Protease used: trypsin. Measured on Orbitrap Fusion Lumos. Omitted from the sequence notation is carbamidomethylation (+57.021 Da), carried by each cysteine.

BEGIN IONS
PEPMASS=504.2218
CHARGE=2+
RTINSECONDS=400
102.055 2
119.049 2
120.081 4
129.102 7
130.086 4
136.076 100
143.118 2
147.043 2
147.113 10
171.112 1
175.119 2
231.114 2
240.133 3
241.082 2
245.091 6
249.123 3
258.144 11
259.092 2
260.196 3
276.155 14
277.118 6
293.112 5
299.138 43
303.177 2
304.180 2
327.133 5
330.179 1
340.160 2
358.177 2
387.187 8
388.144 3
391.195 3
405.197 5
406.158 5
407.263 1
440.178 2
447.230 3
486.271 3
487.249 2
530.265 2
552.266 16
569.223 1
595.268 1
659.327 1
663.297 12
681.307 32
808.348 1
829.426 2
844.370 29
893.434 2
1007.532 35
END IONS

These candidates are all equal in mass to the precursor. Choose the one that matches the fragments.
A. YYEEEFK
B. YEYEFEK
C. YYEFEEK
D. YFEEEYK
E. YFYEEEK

Candidate C, YYEFEEK.

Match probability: 99%
Matched peaks:
  102.055 Imm-E
  120.081 Imm-F
  129.102 y(1)-H2O
  130.086 y(1)-NH3
  136.076 Imm-Y
  147.113 y(1)
  241.082 internal-EE-H2O
  249.123 internal-EF-CO
  258.144 y(2)-H2O
  259.092 internal-EE
  276.155 y(2)
  277.118 internal-EF
  293.112 internal-YE
  299.138 a(2)
  327.133 b(2)
  387.187 y(3)-H2O
  405.197 y(3)
  406.158 internal-EFE
  440.178 internal-YEF
  552.266 y(4)
  569.223 internal-YEFE
  663.297 y(5)-H2O
  681.307 y(5)
  844.370 y(6)